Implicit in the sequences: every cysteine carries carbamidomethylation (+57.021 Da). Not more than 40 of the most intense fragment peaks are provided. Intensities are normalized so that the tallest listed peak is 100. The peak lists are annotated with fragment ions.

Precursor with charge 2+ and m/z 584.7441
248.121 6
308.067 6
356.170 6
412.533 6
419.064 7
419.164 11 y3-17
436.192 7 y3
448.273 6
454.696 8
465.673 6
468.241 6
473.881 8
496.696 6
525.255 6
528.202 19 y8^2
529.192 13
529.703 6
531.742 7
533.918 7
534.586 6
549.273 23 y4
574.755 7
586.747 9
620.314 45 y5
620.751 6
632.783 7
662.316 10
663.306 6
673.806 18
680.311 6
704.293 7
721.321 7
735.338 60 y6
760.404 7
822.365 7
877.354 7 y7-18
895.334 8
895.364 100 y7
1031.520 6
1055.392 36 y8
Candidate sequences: {"LCCDALTCR": "99%"}
Formula: C44H77N15O16S3
Monoisotopic mass: 1167.4835 Da
Error: -8.4 ppm
Matched intensity: 57%
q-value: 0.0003

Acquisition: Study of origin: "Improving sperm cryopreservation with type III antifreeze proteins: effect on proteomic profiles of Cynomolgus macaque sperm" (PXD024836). Recorded for this sample: organism: Macaca fascicularis; material: sperm. Protease used: trypsin. Spectrometer: timsTOF Pro.